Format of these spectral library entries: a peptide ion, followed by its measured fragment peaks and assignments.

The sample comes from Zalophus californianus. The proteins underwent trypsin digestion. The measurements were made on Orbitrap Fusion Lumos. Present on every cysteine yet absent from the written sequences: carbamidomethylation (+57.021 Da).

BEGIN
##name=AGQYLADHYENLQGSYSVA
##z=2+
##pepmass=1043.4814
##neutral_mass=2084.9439
#M/Z;I(rel);assignment
101.071;39;a2
129.066;12;b2
136.076;100;Y immonium
159.113;23;internal-SV-CO
186.087;27;internal-GQ
187.108;30;internal-SV
189.123;18;y2
223.108;16;internal-SY-CO
233.092;20;internal-SY-H2O
242.151;12;internal-LQ
251.103;22;internal-SY
255.110;14;
257.125;48;b3
320.125;14;
325.192;13;
332.164;11;
375.172;11;
377.149;25;
392.197;16;
420.188;16;b4
533.275;15;b5
631.777;25;b11^2+
657.301;12;
674.329;13;
730.279;20;
828.414;15;
843.373;29;
856.393;25;b8
956.432;11;
991.476;17;
1006.429;18;
1019.462;27;b9
1120.508;18;a10
1148.503;44;b10
1245.541;13;
1247.566;11;
1262.551;88;b11
1347.637;19;a12
1375.632;64;b12
1503.683;26;b13
END
Confidence: firm